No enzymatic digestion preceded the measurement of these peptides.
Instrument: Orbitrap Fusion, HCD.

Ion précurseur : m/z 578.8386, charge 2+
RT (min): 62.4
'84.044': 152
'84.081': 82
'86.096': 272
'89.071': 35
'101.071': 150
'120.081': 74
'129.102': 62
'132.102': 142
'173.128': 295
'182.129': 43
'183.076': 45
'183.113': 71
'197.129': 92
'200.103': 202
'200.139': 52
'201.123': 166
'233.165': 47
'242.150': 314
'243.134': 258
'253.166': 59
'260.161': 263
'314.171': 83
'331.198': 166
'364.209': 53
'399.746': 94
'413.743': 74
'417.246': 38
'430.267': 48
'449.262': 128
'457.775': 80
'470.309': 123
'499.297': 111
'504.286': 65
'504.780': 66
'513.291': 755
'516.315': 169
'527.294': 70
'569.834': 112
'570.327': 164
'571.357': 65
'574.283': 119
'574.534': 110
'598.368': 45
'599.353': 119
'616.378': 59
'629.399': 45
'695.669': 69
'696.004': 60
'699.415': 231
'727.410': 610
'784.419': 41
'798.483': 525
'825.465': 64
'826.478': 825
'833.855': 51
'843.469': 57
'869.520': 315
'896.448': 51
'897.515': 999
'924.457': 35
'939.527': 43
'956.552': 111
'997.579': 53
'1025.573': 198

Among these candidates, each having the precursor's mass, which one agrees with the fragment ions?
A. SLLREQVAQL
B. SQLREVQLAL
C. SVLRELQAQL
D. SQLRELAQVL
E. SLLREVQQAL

Option A.

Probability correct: 99%
Matched peaks:
- 132.102: y(1)
- 260.161: y(2)
- 331.198: y(3)
- 430.267: y(4)
- 843.469: y(7)
- 956.552: y(8)
- 201.123: b(2)
- 470.309: b(4)
- 599.353: b(5)
- 727.410: b(6)
- 364.209: b(6)²⁺
- 826.478: b(7)
- 413.743: b(7)²⁺
- 897.515: b(8)
- 449.262: b(8)²⁺
- 1025.573: b(9)
- 513.291: b(9)²⁺
- 242.150: y(2)-H2O
- 243.134: y(2)-NH3
- 314.171: y(3)-NH3
- 825.465: y(7)-H2O
- 939.527: y(8)-NH3
- 183.113: b(2)-H2O
- 504.286: b(9)-H2O²⁺
- 504.780: b(9)-NH3²⁺
- 173.128: a(2)
- 571.357: a(5)
- 699.415: a(6)
- 798.483: a(7)
- 869.520: a(8)
- 997.579: a(9)
- 569.834: prec-H2O²⁺
- 570.327: prec-NH3²⁺
- 200.103: internal AQ
- 527.294: internal LREQ
- 84.044: imm(E-H2O)
- 86.096: imm(L/I)
- 101.071: imm(Q)